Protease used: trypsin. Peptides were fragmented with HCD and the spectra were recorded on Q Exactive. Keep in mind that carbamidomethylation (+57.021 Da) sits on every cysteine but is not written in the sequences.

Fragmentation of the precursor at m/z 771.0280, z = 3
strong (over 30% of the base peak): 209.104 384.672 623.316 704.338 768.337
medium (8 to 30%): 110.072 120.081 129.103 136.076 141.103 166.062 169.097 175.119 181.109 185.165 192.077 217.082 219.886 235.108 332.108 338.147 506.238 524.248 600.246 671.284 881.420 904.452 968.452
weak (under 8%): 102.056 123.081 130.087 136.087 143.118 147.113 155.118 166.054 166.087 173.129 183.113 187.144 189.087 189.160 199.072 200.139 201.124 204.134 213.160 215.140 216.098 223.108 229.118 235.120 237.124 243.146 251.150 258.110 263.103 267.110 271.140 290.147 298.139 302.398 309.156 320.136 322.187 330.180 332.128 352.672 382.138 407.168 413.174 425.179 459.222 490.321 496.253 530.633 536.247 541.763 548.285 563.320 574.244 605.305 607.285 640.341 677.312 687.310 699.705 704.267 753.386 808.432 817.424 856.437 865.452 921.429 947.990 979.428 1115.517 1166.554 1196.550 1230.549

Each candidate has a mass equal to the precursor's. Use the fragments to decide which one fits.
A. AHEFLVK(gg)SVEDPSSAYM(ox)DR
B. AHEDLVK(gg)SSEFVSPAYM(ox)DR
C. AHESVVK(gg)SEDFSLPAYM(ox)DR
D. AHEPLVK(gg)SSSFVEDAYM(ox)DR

C

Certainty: 0.99
Fragment matches: 175.119 is y1, 290.147 is y2, 600.246 is y4, 671.284 is y5, 768.337 is y6, 384.672 is y6^2, 881.420 is y7, 968.452 is y8, 1115.517 is y9, 1230.549 is y10, 209.104 is b2, 338.147 is b3, 425.179 is b4, 524.248 is b5, 623.316 is b6, 865.452 is b7, 1196.550 is b10, 536.247 is y4-64, 607.285 is y5-64, 704.338 is y6-64, 352.672 is y6-64^2, 817.424 is y7-64, 904.452 is y8-64, 1166.554 is y10-64, 320.136 is b3-18, 407.168 is b4-18, 506.238 is b5-18, 605.305 is b6-18, 181.109 is a2, 496.253 is a5, 141.103 is int PA-28, 169.097 is int PA, 173.129 is int SL-28, 183.113 is int SL-18, 189.087 is int ES-28, 199.072 is int ES-18, 201.124 is int SL, 217.082 is int ES, 235.108 is int FS, 263.103 is int DF, 267.110 is int HE, 330.180 is int K(gg)S, 332.108 is int SED, 459.222 is int K(gg)SE, 574.244 is int K(gg)SED, 102.056 is E immonium, 110.072 is H immonium, 120.081 is F immonium, 136.076 is Y immonium